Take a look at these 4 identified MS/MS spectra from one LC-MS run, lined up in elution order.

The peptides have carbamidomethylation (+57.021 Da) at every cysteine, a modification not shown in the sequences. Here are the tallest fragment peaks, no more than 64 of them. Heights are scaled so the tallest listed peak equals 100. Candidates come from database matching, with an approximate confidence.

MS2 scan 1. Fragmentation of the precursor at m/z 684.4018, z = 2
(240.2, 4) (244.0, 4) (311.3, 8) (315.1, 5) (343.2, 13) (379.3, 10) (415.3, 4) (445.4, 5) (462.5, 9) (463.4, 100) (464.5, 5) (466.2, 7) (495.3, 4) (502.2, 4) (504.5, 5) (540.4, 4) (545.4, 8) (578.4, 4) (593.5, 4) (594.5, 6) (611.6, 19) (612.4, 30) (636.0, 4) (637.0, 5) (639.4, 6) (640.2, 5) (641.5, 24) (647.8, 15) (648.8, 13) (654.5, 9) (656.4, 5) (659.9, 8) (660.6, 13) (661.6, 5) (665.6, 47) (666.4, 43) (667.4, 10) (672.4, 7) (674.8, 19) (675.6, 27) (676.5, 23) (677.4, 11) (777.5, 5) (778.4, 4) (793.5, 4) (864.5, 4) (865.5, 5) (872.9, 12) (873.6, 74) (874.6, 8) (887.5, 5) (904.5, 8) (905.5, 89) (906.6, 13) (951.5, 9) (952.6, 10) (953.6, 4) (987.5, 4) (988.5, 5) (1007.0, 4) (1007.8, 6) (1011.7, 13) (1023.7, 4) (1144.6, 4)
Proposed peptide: SSSVK[Label:13C(6)]PVVDPAAAK[Label:13C(6)] (0.99)
Explained intensity: 43%
Cleavages seen: 5 of 13
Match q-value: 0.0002
Observed mass: 1366.789 Da
Labelled peaks: b3-H2O+ = 244.0; b4-H2O+ = 343.2; y5-H2O+ = 445.4; y5+ = 463.4; y5+ iso1 = 464.5; b5+ = 495.3; y10++ = 504.5; y6+ = 578.4; prec-H2O++ = 675.6; y9+ = 873.6; y9+ iso1 = 874.6; b9-H2O+ = 887.5; b9+ = 905.5; b9+ iso1 = 906.6; y10+ = 1007.8; b12+ = 1144.6

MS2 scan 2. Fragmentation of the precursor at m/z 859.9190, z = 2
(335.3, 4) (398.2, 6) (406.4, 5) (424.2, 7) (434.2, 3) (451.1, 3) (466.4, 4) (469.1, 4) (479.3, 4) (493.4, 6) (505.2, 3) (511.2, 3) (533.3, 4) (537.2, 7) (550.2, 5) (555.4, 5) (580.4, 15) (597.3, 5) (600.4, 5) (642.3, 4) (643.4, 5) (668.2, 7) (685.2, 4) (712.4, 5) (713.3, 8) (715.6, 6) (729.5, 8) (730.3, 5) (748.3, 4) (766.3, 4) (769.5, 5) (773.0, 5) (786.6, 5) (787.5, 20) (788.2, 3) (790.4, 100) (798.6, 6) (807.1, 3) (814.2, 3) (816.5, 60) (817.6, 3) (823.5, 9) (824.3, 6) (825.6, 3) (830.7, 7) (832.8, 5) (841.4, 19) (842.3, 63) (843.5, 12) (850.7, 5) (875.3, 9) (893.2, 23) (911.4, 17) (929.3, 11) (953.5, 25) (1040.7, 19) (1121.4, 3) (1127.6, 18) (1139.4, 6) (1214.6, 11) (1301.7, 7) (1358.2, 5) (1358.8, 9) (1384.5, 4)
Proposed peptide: SSSVGSSSSYPISSAGPR[Label:13C(6)] (0.99)
Explained intensity: 51%
Cleavages seen: 14 of 17
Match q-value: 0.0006
Observed mass: 1717.823 Da
Labelled peaks: y3+ = 335.3; y4+ = 406.4; y5+ = 493.4; b6+ = 505.2; y6+ = 580.4; y15++ = 729.5; b9-H2O+ = 748.3; b9+ = 766.3; y16++ = 773.0; y8+ = 790.4; y17++ = 816.5; b10-H2O+ = 911.4; b10+ = 929.3; y9+ = 953.5; y10+ = 1040.7; b12-H2O+ = 1121.4; y11+ = 1127.6; b12+ = 1139.4; y12+ = 1214.6; y13+ = 1301.7; y14+ = 1358.8; b15+ = 1384.5

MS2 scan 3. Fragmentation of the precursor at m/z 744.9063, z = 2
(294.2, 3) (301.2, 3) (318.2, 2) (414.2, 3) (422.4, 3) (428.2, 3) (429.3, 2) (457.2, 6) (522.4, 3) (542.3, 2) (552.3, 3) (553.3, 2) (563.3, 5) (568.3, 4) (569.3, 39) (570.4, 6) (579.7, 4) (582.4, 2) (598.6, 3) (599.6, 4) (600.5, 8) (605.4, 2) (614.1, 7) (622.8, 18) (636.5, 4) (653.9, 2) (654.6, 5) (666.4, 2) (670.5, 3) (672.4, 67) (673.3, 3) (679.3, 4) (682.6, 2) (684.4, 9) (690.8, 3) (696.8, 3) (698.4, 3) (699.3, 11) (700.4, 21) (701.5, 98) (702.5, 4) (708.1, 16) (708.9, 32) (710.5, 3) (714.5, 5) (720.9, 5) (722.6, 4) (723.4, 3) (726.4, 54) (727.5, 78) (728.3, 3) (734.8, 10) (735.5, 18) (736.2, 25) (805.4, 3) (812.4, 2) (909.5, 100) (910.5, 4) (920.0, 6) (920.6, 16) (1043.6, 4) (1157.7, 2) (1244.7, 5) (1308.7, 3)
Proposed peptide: MLSNK[Label:13C(6)]PQDFQIR[Label:13C(6)] (0.99)
Explained intensity: 33%
Cleavages seen: 10 of 11
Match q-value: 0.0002
Observed mass: 1487.798 Da
Labelled peaks: y2+ = 294.2; y3+ = 422.4; b4-H2O+ = 428.2; y8++ = 522.4; b5-NH3+ = 563.3; y4+ = 569.3; y4+ iso1 = 570.4; y10++ = 622.8; y5-H2O+ = 666.4; y5+ = 684.4; prec-H2O++ = 736.2; b7+ = 805.4; y6+ = 812.4; y7+ = 909.5; y7+ iso1 = 910.5; b8+ = 920.6; y8+ = 1043.6; y9+ = 1157.7; y10+ = 1244.7; b11+ = 1308.7

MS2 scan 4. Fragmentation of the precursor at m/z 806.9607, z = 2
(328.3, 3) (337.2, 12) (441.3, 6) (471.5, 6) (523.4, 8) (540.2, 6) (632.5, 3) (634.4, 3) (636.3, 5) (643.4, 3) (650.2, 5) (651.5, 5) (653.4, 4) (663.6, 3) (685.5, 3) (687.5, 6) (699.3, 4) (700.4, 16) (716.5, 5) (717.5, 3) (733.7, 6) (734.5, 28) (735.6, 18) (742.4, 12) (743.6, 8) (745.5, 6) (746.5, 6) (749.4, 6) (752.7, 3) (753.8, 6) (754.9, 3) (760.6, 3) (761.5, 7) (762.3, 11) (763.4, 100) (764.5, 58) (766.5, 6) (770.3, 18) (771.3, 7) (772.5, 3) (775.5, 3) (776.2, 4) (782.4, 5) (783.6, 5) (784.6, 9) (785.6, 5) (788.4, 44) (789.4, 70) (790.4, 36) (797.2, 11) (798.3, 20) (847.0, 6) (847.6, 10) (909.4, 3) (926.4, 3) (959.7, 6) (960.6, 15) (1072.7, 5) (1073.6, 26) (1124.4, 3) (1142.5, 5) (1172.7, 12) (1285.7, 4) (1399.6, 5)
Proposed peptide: NVNLVLLCSEK[Label:13C(6)]PSK[Label:13C(6)] (0.99)
Explained intensity: 25%
Cleavages seen: 9 of 13
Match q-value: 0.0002
Observed mass: 1611.907 Da
Labelled peaks: b3+ = 328.3; y3+ = 337.2; b4+ = 441.3; y4+ = 471.5; b5-NH3+ = 523.4; b5+ = 540.2; b6-NH3+ = 636.3; y11++ = 643.4; b6+ = 653.4; y6+ = 687.5; y12++ = 700.4; b7-NH3+ = 749.4; b7+ = 766.5; prec-H2O++ = 798.3; y7+ = 847.6; b8-NH3+ = 909.4; b8+ = 926.4; y8+ = 960.6; y9+ = 1073.6; b10+ = 1142.5; y10+ = 1172.7; y11+ = 1285.7

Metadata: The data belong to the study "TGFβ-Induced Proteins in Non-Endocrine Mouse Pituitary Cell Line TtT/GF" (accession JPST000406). The sample was obtained from Mus musculus. Sample conditions: strain: TtT/GF; material: cultured cells; silac mix: vehicle (light) and SB431542 TGFβ receptor I inhibitor (heavy); fraction: fraction 20. Cleavage enzyme: trypsin. Instrument for these spectra: LTQ Orbitrap. Fragment m/z values are accurate only to about 0.5.